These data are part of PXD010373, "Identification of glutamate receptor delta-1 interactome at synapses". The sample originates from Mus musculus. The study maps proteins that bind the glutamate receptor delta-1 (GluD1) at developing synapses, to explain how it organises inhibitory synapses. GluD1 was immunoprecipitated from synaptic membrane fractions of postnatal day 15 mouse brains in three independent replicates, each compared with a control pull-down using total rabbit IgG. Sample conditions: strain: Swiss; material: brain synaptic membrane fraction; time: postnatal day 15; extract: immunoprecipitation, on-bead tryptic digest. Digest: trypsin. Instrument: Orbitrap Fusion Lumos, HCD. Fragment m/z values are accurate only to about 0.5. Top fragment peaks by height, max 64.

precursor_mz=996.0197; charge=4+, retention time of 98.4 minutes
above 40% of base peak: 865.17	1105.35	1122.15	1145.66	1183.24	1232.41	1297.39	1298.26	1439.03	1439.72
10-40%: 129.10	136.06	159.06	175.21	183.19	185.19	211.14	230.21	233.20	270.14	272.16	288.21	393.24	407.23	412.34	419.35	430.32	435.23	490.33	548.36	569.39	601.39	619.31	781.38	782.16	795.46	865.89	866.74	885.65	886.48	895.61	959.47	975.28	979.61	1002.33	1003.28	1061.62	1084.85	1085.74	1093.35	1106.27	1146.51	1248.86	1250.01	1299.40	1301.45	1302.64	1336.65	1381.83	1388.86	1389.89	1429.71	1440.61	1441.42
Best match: SSLFLASSALKPSVPSSLSSSQEILKDVAEMKEDLMR
Est. probability: 0.90
PTMs: none
Elemental formula: C172H290N44O59S2
Calculated monoisotopic mass: 3980.0486 Da
Explained intensity: 39%
Bond coverage: 9 of 36
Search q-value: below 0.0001
Source protein: 480-kDa ankyrinG (Ank3, W6PPR4)
Protein positions: 1877-1913
Residues whose order the peaks leave open: S1-F4, L5-A6, S7-L10, P12-V14, S16-S19, S20-K26, D27-V28, A29-R37
Fragment matches:
  1122.15 y9
  1336.65 y11
  1061.62 y18²⁺
  1248.86 y22²⁺
  1297.39 y23²⁺
  865.17 y23³⁺
  1439.03 y26²⁺
  1002.33 y27³⁺
  1183.24 y33³⁺
  619.31 b6
  1250.01 b25-H2O²⁺
  959.47 y26³⁺ or b10-H2O
  1105.35 b11 or y19²⁺
  1145.66 b23²⁺ or y32³⁺